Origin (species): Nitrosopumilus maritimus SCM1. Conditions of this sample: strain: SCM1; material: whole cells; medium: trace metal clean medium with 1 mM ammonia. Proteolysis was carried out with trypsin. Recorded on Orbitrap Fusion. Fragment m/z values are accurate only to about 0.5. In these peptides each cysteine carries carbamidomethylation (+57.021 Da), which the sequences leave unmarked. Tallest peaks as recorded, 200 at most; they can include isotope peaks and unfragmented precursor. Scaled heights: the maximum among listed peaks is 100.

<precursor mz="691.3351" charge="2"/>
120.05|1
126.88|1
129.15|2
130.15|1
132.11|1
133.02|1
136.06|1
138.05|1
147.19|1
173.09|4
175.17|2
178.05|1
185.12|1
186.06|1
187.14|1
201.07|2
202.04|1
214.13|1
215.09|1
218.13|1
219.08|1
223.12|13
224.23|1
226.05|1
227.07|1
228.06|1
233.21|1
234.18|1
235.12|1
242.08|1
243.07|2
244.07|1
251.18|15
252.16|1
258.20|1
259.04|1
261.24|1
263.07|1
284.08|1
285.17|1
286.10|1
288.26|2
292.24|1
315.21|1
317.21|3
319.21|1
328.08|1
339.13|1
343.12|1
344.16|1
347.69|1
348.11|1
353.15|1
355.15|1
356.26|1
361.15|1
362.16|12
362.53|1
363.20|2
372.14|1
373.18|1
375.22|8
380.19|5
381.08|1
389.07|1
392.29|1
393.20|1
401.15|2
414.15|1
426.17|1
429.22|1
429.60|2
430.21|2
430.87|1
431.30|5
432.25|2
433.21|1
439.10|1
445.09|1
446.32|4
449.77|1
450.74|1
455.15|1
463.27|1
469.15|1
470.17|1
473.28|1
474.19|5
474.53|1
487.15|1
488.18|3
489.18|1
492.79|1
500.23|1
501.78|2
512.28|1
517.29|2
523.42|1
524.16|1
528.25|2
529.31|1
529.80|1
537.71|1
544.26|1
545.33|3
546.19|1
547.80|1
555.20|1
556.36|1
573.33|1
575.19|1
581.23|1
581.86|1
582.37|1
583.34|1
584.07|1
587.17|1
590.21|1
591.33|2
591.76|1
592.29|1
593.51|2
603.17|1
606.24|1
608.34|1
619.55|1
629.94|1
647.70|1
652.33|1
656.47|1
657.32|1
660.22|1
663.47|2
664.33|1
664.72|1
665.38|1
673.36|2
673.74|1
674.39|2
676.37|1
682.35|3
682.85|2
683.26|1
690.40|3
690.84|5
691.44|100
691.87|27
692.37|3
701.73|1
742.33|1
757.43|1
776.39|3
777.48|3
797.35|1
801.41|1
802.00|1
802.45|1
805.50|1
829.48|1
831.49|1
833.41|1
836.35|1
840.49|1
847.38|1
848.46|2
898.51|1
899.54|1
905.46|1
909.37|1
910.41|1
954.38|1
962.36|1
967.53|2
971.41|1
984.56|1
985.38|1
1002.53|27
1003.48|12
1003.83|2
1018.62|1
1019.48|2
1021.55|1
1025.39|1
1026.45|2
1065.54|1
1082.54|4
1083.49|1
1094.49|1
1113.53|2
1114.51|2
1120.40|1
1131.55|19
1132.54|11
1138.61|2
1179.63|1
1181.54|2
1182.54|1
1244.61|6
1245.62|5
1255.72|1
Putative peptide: HLEPETEEELR, 99%
Mods: none; Formula: C58H92N16O23; Precursor error: +2.5 ppm; Share of listed intensity explained: 30%; From protein: THUMP domain protein (Nmar_1428, A9A3R2); Order not shown by the fragments: T6-E7
Assignments: 175.17 = y1, 223.12 = a2, 233.21 = b2-H2O, 251.18 = b2, 288.26 = y2, 362.16 = b3-H2O, 380.19 = b3, 381.08 = b3 isotope, 501.78 = y8++, 606.24 = b5, 657.32 = y5-H2O, 682.35 = prec-H2O++, 776.39 = y6, 836.35 = b7, 905.46 = y7, 1002.53 = y8, 1003.48 = y8 isotope, 1094.49 = b9, 1113.53 = y9-H2O, 1131.55 = y9, 1132.54 = y9 isotope, 1244.61 = y10, 1245.62 = y10 isotope